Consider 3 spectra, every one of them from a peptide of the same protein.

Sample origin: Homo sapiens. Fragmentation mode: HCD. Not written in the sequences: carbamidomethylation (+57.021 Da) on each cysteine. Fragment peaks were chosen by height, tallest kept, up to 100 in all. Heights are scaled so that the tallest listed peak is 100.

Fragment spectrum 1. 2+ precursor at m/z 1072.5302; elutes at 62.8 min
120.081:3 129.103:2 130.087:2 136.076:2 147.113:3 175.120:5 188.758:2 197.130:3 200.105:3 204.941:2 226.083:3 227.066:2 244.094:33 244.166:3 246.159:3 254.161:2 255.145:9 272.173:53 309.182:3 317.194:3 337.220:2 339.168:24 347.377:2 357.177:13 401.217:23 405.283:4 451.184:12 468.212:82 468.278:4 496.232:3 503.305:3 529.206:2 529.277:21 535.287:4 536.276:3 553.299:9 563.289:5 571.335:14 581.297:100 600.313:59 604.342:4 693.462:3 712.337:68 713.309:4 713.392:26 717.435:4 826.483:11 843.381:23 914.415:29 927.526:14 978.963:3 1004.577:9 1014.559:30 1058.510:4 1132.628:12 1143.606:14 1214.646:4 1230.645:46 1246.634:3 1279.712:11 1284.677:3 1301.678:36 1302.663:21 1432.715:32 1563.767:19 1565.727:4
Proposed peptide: [Gln->pyro-Glu]-QLNELMMASESTLLAQEPR (prob. 0.99)
What each peak is: 581.297 b5 | 468.212 b4 | 712.337 b6 | 600.313 y5 | 272.173 y2 | 1230.645 y11 | 1301.678 y12 | 244.094 internal-NE | 1432.715 y13 | 1014.559 y9 | 914.415 b8 | 713.392 y6 | 339.168 b3 | 843.381 b7 | 401.217 y3 | 529.277 y4 | 1563.767 y14 | 1143.606 y10 | 927.526 y8 | 357.177 internal-LNE | 451.184 b4-NH3 | 826.483 y7 | 553.299 a5 | 255.145 y2-NH3 | 563.289 b5-H2O | 175.120 y1 | 226.083 internal-NE-H2O | 197.130 a2 | 200.105 internal-AQ | 254.161 y2-H2O

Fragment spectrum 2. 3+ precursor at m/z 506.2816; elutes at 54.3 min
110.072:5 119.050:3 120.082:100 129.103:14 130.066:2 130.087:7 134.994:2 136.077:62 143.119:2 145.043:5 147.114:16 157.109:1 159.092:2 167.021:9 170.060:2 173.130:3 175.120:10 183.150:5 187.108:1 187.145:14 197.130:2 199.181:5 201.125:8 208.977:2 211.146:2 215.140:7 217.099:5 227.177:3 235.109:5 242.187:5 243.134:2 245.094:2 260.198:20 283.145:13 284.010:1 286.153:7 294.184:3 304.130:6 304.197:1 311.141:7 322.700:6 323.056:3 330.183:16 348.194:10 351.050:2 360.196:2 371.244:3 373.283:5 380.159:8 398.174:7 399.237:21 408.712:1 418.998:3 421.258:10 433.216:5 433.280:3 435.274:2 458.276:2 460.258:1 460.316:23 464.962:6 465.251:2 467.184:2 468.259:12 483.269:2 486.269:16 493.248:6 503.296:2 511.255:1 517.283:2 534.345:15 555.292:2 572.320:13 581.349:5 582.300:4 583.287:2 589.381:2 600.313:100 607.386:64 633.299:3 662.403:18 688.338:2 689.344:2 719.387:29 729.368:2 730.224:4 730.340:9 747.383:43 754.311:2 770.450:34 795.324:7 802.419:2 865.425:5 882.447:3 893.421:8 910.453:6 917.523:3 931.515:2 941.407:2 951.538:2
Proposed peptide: RELSNFYFSIIK (prob. 0.99)
What each peak is: 600.313 b5 | 120.082 F immonium | 607.386 y5 | 136.077 Y immonium | 747.383 b6 | 770.450 y6 | 719.387 a6 | 460.316 y4 | 399.237 b3 | 260.198 y2 | 486.269 b4 | 147.114 y1 | 330.183 internal-FSI-H2O | 187.145 y3++ | 129.103 y1-H2O | 283.145 internal-FY-CO | 572.320 a5 | 468.259 b4-H2O | 348.194 internal-FSI | 893.421 b7-NH3 | 201.125 internal-LS | 286.153 b2 | 130.087 y1-NH3 | 398.174 internal-YFS | 215.140 internal-EL-CO | 311.141 internal-FY | 910.453 b7 | 242.187 y2-H2O | 373.283 y3 | 235.109 internal-FS | 199.181 internal-II-CO | 217.099 internal-FS-H2O | 582.300 b5-H2O | 371.244 a3 | 882.447 a7 | 917.523 y7 | 173.130 internal-LS-CO | 227.177 internal-II | 583.287 b5-NH3 | 458.276 a4 | 589.381 y5-H2O | 243.134 internal-EL | 729.368 b6-H2O | 511.255 internal-YFSI | 304.197 y5++

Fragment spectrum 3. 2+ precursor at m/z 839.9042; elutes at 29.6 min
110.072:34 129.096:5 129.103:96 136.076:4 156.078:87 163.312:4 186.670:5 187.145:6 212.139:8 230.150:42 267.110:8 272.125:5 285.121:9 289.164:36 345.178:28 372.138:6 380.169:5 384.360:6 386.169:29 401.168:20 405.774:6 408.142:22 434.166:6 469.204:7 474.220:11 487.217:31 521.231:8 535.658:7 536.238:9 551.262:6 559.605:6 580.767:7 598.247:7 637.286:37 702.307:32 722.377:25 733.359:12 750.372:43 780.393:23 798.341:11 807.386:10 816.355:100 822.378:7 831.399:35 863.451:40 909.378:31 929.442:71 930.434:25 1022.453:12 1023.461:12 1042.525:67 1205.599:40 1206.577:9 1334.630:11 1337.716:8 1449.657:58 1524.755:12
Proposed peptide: TKDEYLINSQTTEH (prob. 0.99)
What each peak is: 816.355 y7 | 156.078 y1 | 929.442 y8 | 1042.525 y9 | 1449.657 y12 | 750.372 b6 | 230.150 b2 | 1205.599 y10 | 863.451 b7 | 637.286 b5 | 831.399 parent-NH3++ | 110.072 H immonium | 702.307 y6 | 487.217 y4 | 386.169 y3 | 345.178 b3 | 722.377 a6 | 408.142 internal-DEY | 474.220 b4 | 1334.630 y11 | 798.341 y7-H2O | 536.238 internal-KDEY | 285.121 y2 | 267.110 y2-H2O | 212.139 b2-H2O | 598.247 y5-NH3 | 469.204 y4-H2O | 136.076 Y immonium

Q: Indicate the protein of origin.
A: Isoleucine--tRNA ligase, mitochondrial (IARS2, Q9NSE4).

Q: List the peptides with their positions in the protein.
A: TKDEYLINSQTTEH (539-552), RELSNFYFSIIK (792-803), QLNELMMASESTLLAQEPR (929-947).

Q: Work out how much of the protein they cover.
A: The peptides include 45 of the 1012 residues of the protein (4%).